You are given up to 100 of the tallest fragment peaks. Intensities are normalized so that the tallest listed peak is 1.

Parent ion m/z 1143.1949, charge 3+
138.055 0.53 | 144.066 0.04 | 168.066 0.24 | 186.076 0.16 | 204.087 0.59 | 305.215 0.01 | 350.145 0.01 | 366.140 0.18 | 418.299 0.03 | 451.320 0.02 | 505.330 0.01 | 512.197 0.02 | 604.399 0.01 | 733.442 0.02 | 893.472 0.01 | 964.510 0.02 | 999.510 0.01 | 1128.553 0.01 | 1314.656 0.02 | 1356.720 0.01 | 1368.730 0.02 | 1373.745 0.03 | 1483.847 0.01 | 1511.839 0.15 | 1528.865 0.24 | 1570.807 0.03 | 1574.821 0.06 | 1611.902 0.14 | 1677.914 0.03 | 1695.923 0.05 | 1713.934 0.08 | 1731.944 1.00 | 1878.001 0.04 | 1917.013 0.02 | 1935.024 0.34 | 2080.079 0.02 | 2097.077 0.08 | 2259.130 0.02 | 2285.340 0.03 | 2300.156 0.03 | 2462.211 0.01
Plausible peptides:
- (+304.21)-LSVEC(+57.02)ANK(+304.21) with an N-glycan of about 1899 Da, composition not settled (confidence 90%)
Neutral mass: 3426.563 Da
Annotated peaks:
| m/z | ion |
|---|---|
| 451.32 | y1 +K(+304.21) |
| 418.30 | b1 +(+304.21)-L |
| 505.33 | b2 +S |
| 604.40 | b3 +V |
| 733.44 | b4 +E |
| 893.47 | b5 +C(+57.02) |
| 964.51 | b6 +A |
| 138.06 | HexNAc fragment oxonium |
| 144.07 | HexNAc fragment oxonium |
| 168.07 | HexNAc-2H2O oxonium |
| 186.08 | HexNAc-H2O oxonium |
| 204.09 | HexNAc oxonium |
| 366.14 | HexHexNAc oxonium |
| 512.20 | HexHexNAcFuc oxonium |
| 1528.87 | Y0 |
| 1731.94 | Y1 |
| 1878.00 | Y1+Fuc |
| 1935.02 | Y2 |
| 2097.08 | Y3 |
| 2259.13 | Y4 |
| 305.22 | intact tag |

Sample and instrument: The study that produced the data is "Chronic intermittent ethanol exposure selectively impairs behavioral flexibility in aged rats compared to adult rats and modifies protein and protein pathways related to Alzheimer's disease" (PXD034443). Sample from Rattus norvegicus. Experimental condition: material: hippocampus; time: young adult (8 weeks old at start); tmt mix: ethanol gavage and water gavage rats; fraction: 3. Enzymatic digestion was performed using trypsin. MS instrument: Q Exactive HF.